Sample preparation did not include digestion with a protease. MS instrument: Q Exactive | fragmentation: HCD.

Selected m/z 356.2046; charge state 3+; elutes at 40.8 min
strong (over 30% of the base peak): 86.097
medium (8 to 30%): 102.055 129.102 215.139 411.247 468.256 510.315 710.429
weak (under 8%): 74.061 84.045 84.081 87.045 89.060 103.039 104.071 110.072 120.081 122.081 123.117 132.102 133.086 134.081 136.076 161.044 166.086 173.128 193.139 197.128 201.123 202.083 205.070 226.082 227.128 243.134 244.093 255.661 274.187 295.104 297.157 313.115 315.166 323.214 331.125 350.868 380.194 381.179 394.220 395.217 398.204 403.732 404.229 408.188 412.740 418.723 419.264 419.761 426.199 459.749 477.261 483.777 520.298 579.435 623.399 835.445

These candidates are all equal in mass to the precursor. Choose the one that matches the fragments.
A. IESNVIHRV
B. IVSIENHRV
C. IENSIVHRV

The peptide is IENSIVHRV (C).

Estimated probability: 0.99
Assignments: 274.187 (y2 +RV), 411.247 (y3 +H), 510.315 (y4 +V), 255.661 (y4(2+)), 623.399 (y5 +I), 710.429 (y6 +S), 412.740 (y7(2+) +N), 477.261 (y8(2+) +E), 243.134 (b2 +IE), 394.220 (y3-17), 403.732 (y7-18(2+)), 404.229 (y7-17(2+)), 468.256 (y8-18(2+)), 426.199 (b4-18), 215.139 (a2), 173.128 (int(SI-28)), 201.123 (int(SI)), 202.083 (int(NS)), 226.082 (int(EN-18)), 244.093 (int(EN)), 297.157 (int(NSI-18)), 313.115 (int(ENS-18)), 315.166 (int(NSI)), 331.125 (int(ENS)), 84.045 (immonium E-18), 86.097 (immonium L/I), 102.055 (immonium E), 110.072 (immonium H)